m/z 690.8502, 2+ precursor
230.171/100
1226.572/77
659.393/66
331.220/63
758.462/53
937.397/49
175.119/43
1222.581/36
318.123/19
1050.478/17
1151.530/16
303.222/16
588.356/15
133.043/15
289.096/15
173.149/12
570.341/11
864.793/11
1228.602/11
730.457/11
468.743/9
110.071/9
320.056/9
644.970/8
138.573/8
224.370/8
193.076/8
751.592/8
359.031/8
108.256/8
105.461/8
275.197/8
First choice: [TMT6plex]-TIGSAVC[Carbamidomethyl]QC[Carbamidomethyl]R - 99%
Modified residues: a TMT 6/10/11-plex tag on the N-terminus, carbamidomethylation on C7 and carbamidomethylation on C9; Intensity explained: 64%; Cleavages seen: 6 of 9; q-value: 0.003; Source protein: Ephrin type-B receptor 4 (EPHB4, P54760); Order taken from the database: G3-S4, C7-C9
Identified fragments: 133.04 [imm. C(cam)], 175.12 [y1+], 230.17 [intact tag], 289.10 [internal-C[Carbamidomethyl]Q], 303.22 [a1+], 318.12 [y2-NH3+], 331.22 [b1+], 570.34 [b4-H2O+], 588.36 [b4+], 659.39 [b5+], 758.46 [b6+], 937.40 [y8+], 1050.48 [y9+]

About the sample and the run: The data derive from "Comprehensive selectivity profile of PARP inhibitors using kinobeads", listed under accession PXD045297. Sampled organism(s): Homo sapiens. Lysate mix (HEK293, K-562, placenta, HepG2) incubated with kinobeads and inhibitor dose series (30 uM start, 5-fold dilution); TMT labelled, no offline fractionation, Orbitrap LC-MS/MS. The sample: material: lysate mix of HEK293, K-562, HepG2 cells and placenta; method: kinobeads pull-down, TMT labelled. Protease for the digest: trypsin.